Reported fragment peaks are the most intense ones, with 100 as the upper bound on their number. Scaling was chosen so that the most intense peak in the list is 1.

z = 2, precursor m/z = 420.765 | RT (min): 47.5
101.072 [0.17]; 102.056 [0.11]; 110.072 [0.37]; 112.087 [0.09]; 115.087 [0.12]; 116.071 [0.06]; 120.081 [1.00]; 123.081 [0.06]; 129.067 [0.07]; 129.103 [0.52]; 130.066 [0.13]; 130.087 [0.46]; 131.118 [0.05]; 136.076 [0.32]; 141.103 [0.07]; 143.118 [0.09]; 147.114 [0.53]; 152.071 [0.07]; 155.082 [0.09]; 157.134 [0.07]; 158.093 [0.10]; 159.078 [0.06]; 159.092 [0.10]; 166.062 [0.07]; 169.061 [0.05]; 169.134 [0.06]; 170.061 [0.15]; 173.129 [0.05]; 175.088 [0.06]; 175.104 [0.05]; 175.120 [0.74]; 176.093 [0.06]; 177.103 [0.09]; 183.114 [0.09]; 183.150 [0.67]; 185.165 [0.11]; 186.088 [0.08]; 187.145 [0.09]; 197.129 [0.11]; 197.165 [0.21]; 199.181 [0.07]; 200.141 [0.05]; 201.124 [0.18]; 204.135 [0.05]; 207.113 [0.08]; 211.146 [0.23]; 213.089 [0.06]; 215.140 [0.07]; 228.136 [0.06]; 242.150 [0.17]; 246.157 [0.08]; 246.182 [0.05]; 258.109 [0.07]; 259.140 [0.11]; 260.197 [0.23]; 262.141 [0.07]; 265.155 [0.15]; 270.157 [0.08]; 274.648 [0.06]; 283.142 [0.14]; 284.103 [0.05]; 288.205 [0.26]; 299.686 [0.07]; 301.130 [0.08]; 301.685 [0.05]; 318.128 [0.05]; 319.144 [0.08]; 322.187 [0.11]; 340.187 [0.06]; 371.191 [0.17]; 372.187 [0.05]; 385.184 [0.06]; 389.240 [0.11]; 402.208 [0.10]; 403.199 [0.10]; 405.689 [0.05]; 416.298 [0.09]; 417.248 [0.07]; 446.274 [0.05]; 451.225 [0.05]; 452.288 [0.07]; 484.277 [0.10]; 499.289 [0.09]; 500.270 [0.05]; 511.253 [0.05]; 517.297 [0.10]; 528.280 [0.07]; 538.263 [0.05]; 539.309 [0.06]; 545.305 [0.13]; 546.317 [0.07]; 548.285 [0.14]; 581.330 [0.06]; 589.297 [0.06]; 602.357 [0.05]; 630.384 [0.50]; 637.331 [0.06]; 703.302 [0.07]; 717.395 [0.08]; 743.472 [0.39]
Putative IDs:
1. PLLQELK [0.99]
Modified residues: none | Formula: C39H69N9O11 | Share of listed intensity explained: 34% | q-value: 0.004 | Source protein: Fatty acid synthase (FASN, P49327) | Taxon: Homo sapiens | Order not shown by the fragments: none
Peak identities: 183.150 (a(2)); 147.114 (y(1)); 129.103 (y(1)-H2O); 630.384 (y(5)); 130.087 (y(1)-NH3); 743.472 (y(6)); 260.197 (y(2)); 211.146 (b(2)); 371.191 (int. LQE); 101.072 (Imm-Q); 102.056 (Imm-E); 389.240 (y(3)); 517.297 (y(4)); 484.277 (int. LLQE); 499.289 (y(4)-H2O); 452.288 (b(4)); 581.330 (b(5)); 500.270 (y(4)-NH3)

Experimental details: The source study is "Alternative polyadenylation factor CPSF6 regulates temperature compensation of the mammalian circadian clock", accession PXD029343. The sample comes from Homo sapiens. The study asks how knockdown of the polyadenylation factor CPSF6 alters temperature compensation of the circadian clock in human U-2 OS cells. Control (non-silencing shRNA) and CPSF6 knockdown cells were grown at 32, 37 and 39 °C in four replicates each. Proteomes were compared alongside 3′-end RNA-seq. Sample details: strain: U-2 OS; material: cells. enzyme=trypsin. The instrument in this experiment was Q Exactive HF; ions were fragmented by HCD.